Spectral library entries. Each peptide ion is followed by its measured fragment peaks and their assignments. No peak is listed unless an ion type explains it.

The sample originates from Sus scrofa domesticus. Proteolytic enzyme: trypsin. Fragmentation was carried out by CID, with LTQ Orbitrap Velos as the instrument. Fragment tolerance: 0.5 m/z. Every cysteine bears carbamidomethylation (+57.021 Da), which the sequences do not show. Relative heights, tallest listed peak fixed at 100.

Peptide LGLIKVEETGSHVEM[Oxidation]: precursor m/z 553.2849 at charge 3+
	773.07[100] (y14²⁺)
	747.18[88] (b14²⁺)
	744.58[66] (y13²⁺)
	631.38[61] (y11²⁺)
	687.80[48] (y12²⁺)
	735.54[30] (y13-H2O²⁺ or b7-H2O)
	682.55[26] (b13²⁺)
	737.97[17] (b14-H2O²⁺)
	675.26[17] (y6)
	776.37[14] (y7)
	492.14[11] (b9²⁺)
	521.10[10] (b10²⁺)
	284.19[9] (b3)
	388.73[9] (y7²⁺)
	483.40[8] (b9-H2O²⁺)
	882.59[7] (b8)
	508.36[7] (b5-NH3)
	166.00[6] (y1)
How sure: 0.99